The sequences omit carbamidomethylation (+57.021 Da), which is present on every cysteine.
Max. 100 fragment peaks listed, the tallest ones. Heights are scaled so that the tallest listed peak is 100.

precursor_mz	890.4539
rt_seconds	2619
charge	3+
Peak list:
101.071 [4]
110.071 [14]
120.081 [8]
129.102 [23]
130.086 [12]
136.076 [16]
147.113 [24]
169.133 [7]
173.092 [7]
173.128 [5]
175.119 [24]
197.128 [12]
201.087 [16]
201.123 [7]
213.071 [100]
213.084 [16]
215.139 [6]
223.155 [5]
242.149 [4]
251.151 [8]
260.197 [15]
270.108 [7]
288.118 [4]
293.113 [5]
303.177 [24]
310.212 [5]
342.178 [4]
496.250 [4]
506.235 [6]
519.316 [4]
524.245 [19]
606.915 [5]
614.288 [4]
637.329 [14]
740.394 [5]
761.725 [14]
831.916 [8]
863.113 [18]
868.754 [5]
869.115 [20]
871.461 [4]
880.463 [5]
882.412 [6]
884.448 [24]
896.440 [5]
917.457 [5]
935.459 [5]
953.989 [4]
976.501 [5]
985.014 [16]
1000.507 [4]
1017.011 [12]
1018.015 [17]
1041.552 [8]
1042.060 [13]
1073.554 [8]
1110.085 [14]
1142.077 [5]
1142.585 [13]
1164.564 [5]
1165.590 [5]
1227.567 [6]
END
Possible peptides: {"EASVHIQLEGRPSILEM[Oxidation]DETSALK": "high, 99%"}
Modifications: oxidation on M17
Elemental formula: C113H189N31O41S
Theoretical neutral mass: 2668.3378 Da
Bond coverage: 12 of 23
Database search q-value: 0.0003
Residues whose order the peaks leave open: E1-A2, Q7-L8, G10-E16, D18-E19, T20-A22
Matched peaks: 147.113 = y1, 884.448 = p-H2O^3, 129.102 = y1-H2O, 869.115 = p-CH4SO^3, 524.245 = b5, 201.087 = b2, 985.014 = y18-CH4SO^2, 260.197 = y2, 637.329 = b6, 110.071 = imm. H, 1110.085 = y20-CH4SO^2, 1142.585 = y20^2 13C, 1042.060 = y19-CH4SO^2 13C, 1017.011 = y18^2, 130.086 = y1-NH3, 831.916 = y15^2, 1041.552 = y19-CH4SO^2, 251.151 = y5-H2O^2, 1073.554 = y19^2, 173.092 = a2, 270.108 = b3-H2O, 201.123 = y4-NH3^2, 506.235 = b5-H2O, 1142.077 = y20^2, 880.463 = b16^2, 896.440 = y16^2, 953.989 = b17^2, 288.118 = b3, 519.316 = y5, 871.461 = b16-H2O^2, 496.250 = a5, 101.071 = imm. Q

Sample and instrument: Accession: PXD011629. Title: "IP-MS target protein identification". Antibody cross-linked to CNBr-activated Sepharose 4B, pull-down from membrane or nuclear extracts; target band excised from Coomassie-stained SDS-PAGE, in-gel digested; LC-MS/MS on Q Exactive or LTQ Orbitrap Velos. Conditions of this sample: material: SDS-PAGE gel band of immunoprecipitate; treatment: immunoprecipitation with monoclonal antibody; extract: antibody pull-down, in-gel digest. The digesting enzyme was trypsin. Fragmentation used: HCD.